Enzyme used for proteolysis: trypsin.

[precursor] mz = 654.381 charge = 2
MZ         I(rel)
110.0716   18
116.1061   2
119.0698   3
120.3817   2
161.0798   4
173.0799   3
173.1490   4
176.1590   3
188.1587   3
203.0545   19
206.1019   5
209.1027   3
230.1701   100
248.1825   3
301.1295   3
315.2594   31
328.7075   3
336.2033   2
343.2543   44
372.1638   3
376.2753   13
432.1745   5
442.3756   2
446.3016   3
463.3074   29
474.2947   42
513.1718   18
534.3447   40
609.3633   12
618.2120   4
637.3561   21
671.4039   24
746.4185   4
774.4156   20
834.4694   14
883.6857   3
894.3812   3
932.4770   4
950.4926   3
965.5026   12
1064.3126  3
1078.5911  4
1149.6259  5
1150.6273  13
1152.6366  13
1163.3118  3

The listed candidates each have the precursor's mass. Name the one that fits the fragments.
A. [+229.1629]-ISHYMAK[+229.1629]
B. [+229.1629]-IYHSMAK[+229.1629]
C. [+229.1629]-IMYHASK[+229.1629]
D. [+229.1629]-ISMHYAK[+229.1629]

C: [+229.1629]-IMYHASK[+229.1629].

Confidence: very strong, 99%
Interpreted peaks: 110.0716 (imm H) | 209.1027 (int. HA) | 230.1701 (cleaved tag) | 301.1295 (int. YH) | 315.2594 (a1) | 336.2033 (y4++) | 343.2543 (b1) | 372.1638 (int. YHA) | 376.2753 (y1) | 446.3016 (a2) | 463.3074 (y2) | 474.2947 (b2) | 534.3447 (y3) | 609.3633 (a3) | 637.3561 (b3) | 671.4039 (y4) | 746.4185 (a4) | 774.4156 (b4) | 834.4694 (y5) | 932.4770 (b6) | 965.5026 (y6)